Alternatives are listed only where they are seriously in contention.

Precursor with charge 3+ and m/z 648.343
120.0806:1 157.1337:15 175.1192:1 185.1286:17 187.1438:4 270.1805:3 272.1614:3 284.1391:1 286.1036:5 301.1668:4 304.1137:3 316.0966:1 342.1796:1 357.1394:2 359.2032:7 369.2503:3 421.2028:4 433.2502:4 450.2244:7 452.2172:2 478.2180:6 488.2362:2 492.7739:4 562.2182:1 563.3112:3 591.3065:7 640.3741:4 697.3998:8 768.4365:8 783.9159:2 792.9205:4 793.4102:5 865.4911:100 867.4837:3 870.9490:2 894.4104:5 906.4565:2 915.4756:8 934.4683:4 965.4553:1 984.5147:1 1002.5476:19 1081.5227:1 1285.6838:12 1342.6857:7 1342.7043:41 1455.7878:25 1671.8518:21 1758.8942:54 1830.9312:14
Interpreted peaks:
175.1192: y1 +R
359.2032: y3 +PS
640.3741: y6 +PAL
697.3998: y7 +G
768.4365: y8 +A
865.4911: y9 +P
433.2502: y9++
1002.5476: y10 +H
1285.6838: y12 +PW
1342.7043: y13 +G
1455.7878: y14 +I
1671.8518: y16 +SE
1758.8942: y17 +S
915.4756: y18++ +A
185.1286: b2 +LA
272.1614: b3 +S
488.2362: b5 +SE
792.9205: b16++
342.1796: y3-NH3
492.7739: y10-H2O++
870.9490: y17-H2O++
906.4565: y18-H2O++
157.1337: a2
284.1391: internal PW
286.1036: internal SSE-H2O
304.1137: internal SSE
478.2180: internal GPWH
Possible sequences:
* LASSEIGPWHPAGPALPSR | 0.99
Species: Trichoplusia ni | Observed mass: 1942.007 Da | Order not fixed by the main ion series: S4-E5, P8-W9, P14-L16, P17-S18

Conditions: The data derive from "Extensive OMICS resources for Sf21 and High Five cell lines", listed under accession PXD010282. Species in the dataset: Spodoptera frugiperda and Trichoplusia ni. Sample details: strain: High Five; material: cells; extract: tryptic peptides, high pH reversed-phase prefractionated; method: MaxQuant Andromeda peak list, HCD FTMS. The proteins were cleaved with trypsin. Fragment m/z values are singly charged equivalents where a charge could be assigned, and as recorded otherwise.